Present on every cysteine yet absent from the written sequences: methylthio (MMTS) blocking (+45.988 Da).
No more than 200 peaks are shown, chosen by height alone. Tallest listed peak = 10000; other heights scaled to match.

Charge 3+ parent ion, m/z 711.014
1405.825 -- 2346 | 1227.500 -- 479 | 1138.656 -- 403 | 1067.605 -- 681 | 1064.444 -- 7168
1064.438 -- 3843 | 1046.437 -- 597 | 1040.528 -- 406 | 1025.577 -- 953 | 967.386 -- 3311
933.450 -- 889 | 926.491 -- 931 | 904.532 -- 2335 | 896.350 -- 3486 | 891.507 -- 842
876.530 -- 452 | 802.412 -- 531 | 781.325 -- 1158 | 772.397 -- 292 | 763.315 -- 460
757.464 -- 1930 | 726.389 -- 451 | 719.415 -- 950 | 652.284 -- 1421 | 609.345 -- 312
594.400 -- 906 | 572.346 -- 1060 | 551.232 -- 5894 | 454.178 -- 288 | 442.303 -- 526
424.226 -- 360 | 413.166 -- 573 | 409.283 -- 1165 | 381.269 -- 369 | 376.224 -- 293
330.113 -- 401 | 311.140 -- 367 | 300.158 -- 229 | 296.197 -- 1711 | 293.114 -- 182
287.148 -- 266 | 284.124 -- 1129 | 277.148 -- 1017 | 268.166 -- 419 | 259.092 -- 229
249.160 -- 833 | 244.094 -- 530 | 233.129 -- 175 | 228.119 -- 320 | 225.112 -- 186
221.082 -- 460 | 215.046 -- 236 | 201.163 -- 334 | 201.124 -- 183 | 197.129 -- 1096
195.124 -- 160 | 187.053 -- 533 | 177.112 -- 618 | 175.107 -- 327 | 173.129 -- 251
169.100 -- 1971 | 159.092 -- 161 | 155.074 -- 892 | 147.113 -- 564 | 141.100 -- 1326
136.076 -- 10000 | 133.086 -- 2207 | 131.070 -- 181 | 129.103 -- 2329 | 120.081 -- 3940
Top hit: GKPVVLYFYPADETPGCTK
Match confidence: 99%
PTMs: only the fixed ones
Molecular formula: C98H147N21O28S2
Calculated monoisotopic mass: 2130.0166 Da
Residues whose order the peaks leave open: G1-L6, G16-T18
Ion assignments: Imm-F 120.081 | y1-H2O 129.103 | b3-H2O(2+) 133.086 | Imm-Y 136.076 | y1 147.113 | b2-NH3 169.100 | internal-PV 197.129 | internal-PAD 284.124 | internal-PVV 296.197 | internal-YF 311.140 | internal-VLY 376.224 | internal-PVVL 409.283 | internal-PADE 413.166 | internal-LYF 424.226 | y4 454.178 | y5 551.232 | internal-PVVLY 572.346 | b6 594.400 | b11-H2O(2+) 609.345 | y6 652.284 | internal-PVVLYF 719.415 | b7 757.464 | y7-H2O 763.315 | y7 781.325 | a8 876.530 | y8 896.350 | b8 904.532 | b17-H2O(2+) 933.450 | y9 967.386 | y10-H2O 1046.437 | y10 1064.438 | b9 1067.605 | y11 1227.500

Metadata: Species of origin: Arabidopsis thaliana. The study asks whether pseudouridine marks inherited germline small RNAs in Arabidopsis and mouse. This proteomics part immunoprecipitates GFP-tagged NHP2, a cofactor of the pseudouridine synthase DKC1, from Arabidopsis plants and compares it with control immunoprecipitations from wild-type Col-0 plants to find interacting proteins such as Argonautes. Sample conditions: extract: anti-GFP immunoprecipitation. The digesting enzyme was trypsin. MS/MS acquired on Orbitrap Exploris 480.